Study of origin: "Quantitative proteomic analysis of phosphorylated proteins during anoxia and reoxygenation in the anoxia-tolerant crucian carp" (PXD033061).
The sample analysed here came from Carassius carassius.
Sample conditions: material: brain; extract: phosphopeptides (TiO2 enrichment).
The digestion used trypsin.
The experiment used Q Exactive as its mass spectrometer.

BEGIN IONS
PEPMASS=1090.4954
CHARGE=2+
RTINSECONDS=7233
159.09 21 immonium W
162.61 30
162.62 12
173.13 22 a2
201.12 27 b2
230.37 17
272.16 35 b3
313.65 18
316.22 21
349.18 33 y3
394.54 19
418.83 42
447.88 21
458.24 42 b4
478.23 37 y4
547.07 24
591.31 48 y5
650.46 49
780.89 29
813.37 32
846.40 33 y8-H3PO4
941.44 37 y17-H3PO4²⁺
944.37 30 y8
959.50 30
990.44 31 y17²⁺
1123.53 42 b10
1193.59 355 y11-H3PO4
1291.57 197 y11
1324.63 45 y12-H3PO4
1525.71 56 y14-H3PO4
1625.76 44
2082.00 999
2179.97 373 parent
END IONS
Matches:
* TVAWVSNMPHLS(ph)ADIESSR - 99%
Mods: phosphorylation on S12 | Elemental formula: C90H143N26O33PS | Theoretical neutral mass: 2178.9769 Da | Error: -0.3 ppm | Bond coverage: 9 of 18 | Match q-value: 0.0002 | Order not shown by the fragments: T1-V2, V5-M8, P9-H10, S12-D14, S17-R19